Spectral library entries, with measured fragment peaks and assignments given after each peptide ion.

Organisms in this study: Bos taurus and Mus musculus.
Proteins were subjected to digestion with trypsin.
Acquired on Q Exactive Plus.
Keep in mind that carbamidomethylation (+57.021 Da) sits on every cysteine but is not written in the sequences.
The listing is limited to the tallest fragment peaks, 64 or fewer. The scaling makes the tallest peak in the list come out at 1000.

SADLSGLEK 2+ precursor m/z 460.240
mass:69.281, ab:250
mass:70.066, ab:58
mass:72.081, ab:1000
mass:73.047, ab:71
mass:74.060, ab:30
mass:84.045, ab:55, label:Imm-E-H2O
mass:84.081, ab:80, label:Imm-K-NH3
mass:86.097, ab:357, label:Imm-L/I
mass:87.056, ab:81
mass:91.058, ab:50
mass:115.087, ab:381
mass:129.102, ab:162, label:y1-H2O
mass:130.086, ab:66, label:y1-NH3
mass:131.082, ab:999, label:a2
mass:143.082, ab:404
mass:143.118, ab:100
mass:147.113, ab:111, label:y1
mass:149.045, ab:146
mass:150.045, ab:62
mass:159.076, ab:572, label:b2
mass:159.112, ab:73
mass:167.056, ab:260
mass:168.056, ab:87
mass:171.113, ab:93
mass:175.119, ab:99
mass:185.164, ab:30
mass:186.122, ab:45
mass:187.107, ab:82
mass:197.128, ab:130
mass:201.123, ab:65
mass:204.134, ab:438
mass:219.077, ab:27
mass:221.084, ab:108
mass:222.086, ab:110
mass:225.043, ab:281
mass:226.043, ab:226
mass:239.095, ab:281
mass:240.096, ab:303
mass:242.149, ab:73
mass:258.145, ab:228, label:y2-H2O
mass:259.140, ab:26
mass:274.103, ab:265, label:b3
mass:276.155, ab:96, label:y2
mass:295.103, ab:98
mass:296.105, ab:132
mass:299.061, ab:213
mass:300.062, ab:320
mass:314.113, ab:31
mass:329.219, ab:36
mass:345.223, ab:107
mass:355.161, ab:35
mass:370.121, ab:85
mass:404.192, ab:34
mass:446.261, ab:70, label:y4
mass:458.261, ab:26
mass:476.214, ab:160
mass:533.293, ab:278, label:y5
mass:575.284, ab:81
mass:592.308, ab:139
mass:646.377, ab:172, label:y6
mass:661.330, ab:161
mass:679.342, ab:403
mass:761.403, ab:488, label:y7
mass:778.406, ab:150
Estimated probability: 0.99

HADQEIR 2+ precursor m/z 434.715
mass:69.677, ab:34
mass:70.066, ab:21
mass:74.061, ab:42
mass:84.081, ab:119
mass:86.097, ab:128, label:Imm-L/I
mass:95.061, ab:28
mass:98.985, ab:235
mass:110.072, ab:1000, label:Imm-H
mass:122.071, ab:54
mass:129.102, ab:174
mass:130.086, ab:94
mass:138.066, ab:45
mass:147.113, ab:175
mass:150.066, ab:65
mass:158.093, ab:25, label:y1-NH3
mass:160.043, ab:29
mass:164.082, ab:27
mass:175.119, ab:148, label:y1
mass:178.053, ab:23
mass:181.109, ab:178, label:a2
mass:189.087, ab:19
mass:193.109, ab:43
mass:204.135, ab:20
mass:208.954, ab:39
mass:209.104, ab:316, label:b2
mass:210.950, ab:86
mass:212.948, ab:38
mass:215.139, ab:24
mass:221.103, ab:82
mass:248.160, ab:24
mass:288.203, ab:262, label:y2
mass:292.178, ab:30
mass:305.182, ab:81
mass:306.119, ab:42, label:b3-H2O
mass:307.009, ab:20
mass:320.172, ab:62
mass:322.916, ab:24
mass:324.129, ab:53, label:b3
mass:327.201, ab:45
mass:337.187, ab:70
mass:355.199, ab:22
mass:369.654, ab:28
mass:373.209, ab:49
mass:383.649, ab:28
mass:402.704, ab:23
mass:411.710, ab:54
mass:417.197, ab:143
mass:420.714, ab:921
mass:425.712, ab:64, label:parent-H2O^2
mass:452.189, ab:31, label:b4
mass:488.245, ab:21
mass:518.235, ab:23
mass:521.255, ab:31
mass:536.249, ab:32
mass:545.304, ab:162, label:y4
mass:553.237, ab:19, label:a5
mass:581.232, ab:96, label:b5
mass:593.266, ab:46
mass:620.326, ab:61
mass:660.332, ab:254, label:y5
mass:676.303, ab:36, label:b6-H2O
mass:691.361, ab:39
mass:694.316, ab:39, label:b6
mass:731.369, ab:311, label:y6
Estimated probability: 0.99

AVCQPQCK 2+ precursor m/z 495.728
mass:69.577, ab:50
mass:70.066, ab:40, label:Imm-P
mass:72.081, ab:302, label:Imm-V
mass:84.081, ab:70, label:Imm-K-NH3
mass:92.017, ab:30
mass:101.071, ab:36, label:Imm-Q
mass:110.071, ab:30
mass:119.082, ab:47
mass:129.102, ab:82, label:y1-H2O
mass:130.086, ab:33, label:y1-NH3
mass:133.043, ab:341, label:Imm-C(cam)
mass:142.032, ab:46
mass:143.118, ab:1000, label:a2
mass:147.113, ab:78, label:y1
mass:160.043, ab:84
mass:171.113, ab:297, label:b2
mass:173.128, ab:33
mass:175.119, ab:42
mass:178.064, ab:179
mass:181.061, ab:39
mass:198.087, ab:40
mass:205.915, ab:33
mass:217.977, ab:101
mass:226.118, ab:47, label:internal QP
mass:233.972, ab:49
mass:235.989, ab:64
mass:252.961, ab:79
mass:260.106, ab:33, label:internal VC
mass:270.981, ab:25
mass:271.084, ab:42
mass:272.069, ab:61
mass:277.999, ab:515
mass:279.994, ab:28
mass:288.998, ab:84
mass:289.096, ab:311, label:internal CQ
mass:293.062, ab:77
mass:303.963, ab:28
mass:306.969, ab:184
mass:307.143, ab:243, label:y2
mass:331.142, ab:106, label:b3
mass:347.652, ab:30
mass:363.983, ab:37
mass:366.992, ab:419
mass:368.991, ab:52
mass:386.148, ab:80, label:internal CQP
mass:393.156, ab:37
mass:401.670, ab:46
mass:402.165, ab:62, label:y6-NH3^2
mass:410.676, ab:156, label:y6^2
mass:417.191, ab:27, label:y3-H2O
mass:418.176, ab:41, label:y3-NH3
mass:435.201, ab:40, label:y3
mass:451.231, ab:28
mass:460.207, ab:26, label:y7^2
mass:462.185, ab:35
mass:477.820, ab:45
mass:514.249, ab:25
mass:532.254, ab:976, label:y4
mass:642.303, ab:87
mass:643.288, ab:183, label:y5-NH3
mass:660.310, ab:44, label:y5
mass:679.309, ab:28
mass:803.317, ab:63, label:y6-NH3
mass:820.343, ab:411, label:y6
Estimated probability: 0.99

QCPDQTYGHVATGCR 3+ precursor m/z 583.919
mass:128.081, ab:59
mass:129.066, ab:261
mass:129.102, ab:97
mass:130.086, ab:37
mass:131.117, ab:91
mass:133.043, ab:34, label:Imm-C(cam)
mass:136.075, ab:53, label:Imm-Y
mass:146.092, ab:154
mass:147.113, ab:38
mass:175.118, ab:101, label:y1
mass:213.087, ab:74, label:internal PD
mass:230.113, ab:41, label:internal QT
mass:242.149, ab:36
mass:243.091, ab:93
mass:244.074, ab:108
mass:244.165, ab:100
mass:257.094, ab:37
mass:261.101, ab:50, label:a2
mass:271.085, ab:50, label:b2-H2O
mass:272.069, ab:104, label:b2-NH3
mass:274.122, ab:138, label:y5-NH3^2
mass:289.096, ab:128, label:b2
mass:341.145, ab:86, label:internal PDQ
mass:392.169, ab:58, label:y3
mass:393.204, ab:82
mass:400.172, ab:37
mass:400.692, ab:50, label:y7^2
mass:413.212, ab:61
mass:429.207, ab:52, label:y8^2
mass:449.745, ab:377
mass:487.888, ab:89, label:y13^3
mass:493.216, ab:108, label:y4
mass:510.735, ab:43, label:y9^2
mass:521.211, ab:41
mass:521.268, ab:46
mass:524.758, ab:55
mass:526.301, ab:76
mass:535.211, ab:89, label:b9-H2O^2
mass:554.276, ab:1000
mass:561.260, ab:51, label:y10^2
mass:563.274, ab:58
mass:564.255, ab:396, label:y5
mass:569.269, ab:34
mass:577.916, ab:131, label:parent-H2O^3
mass:588.347, ab:42
mass:616.280, ab:65, label:y11-H2O^2
mass:616.780, ab:105, label:y11-NH3^2
mass:625.370, ab:207
mass:634.352, ab:89
mass:663.324, ab:239, label:y6
mass:682.803, ab:83, label:y12^2
mass:717.385, ab:43
mass:722.325, ab:63, label:y13-H2O^2
mass:731.330, ab:350, label:y13^2
mass:733.421, ab:46
mass:785.396, ab:142
mass:799.337, ab:53
mass:800.377, ab:79, label:y7
mass:804.414, ab:38
mass:818.434, ab:46
mass:857.405, ab:192, label:y8
mass:932.348, ab:66, label:b8-H2O
mass:1020.467, ab:124, label:y9
mass:1121.515, ab:70, label:y10
Estimated probability: 0.99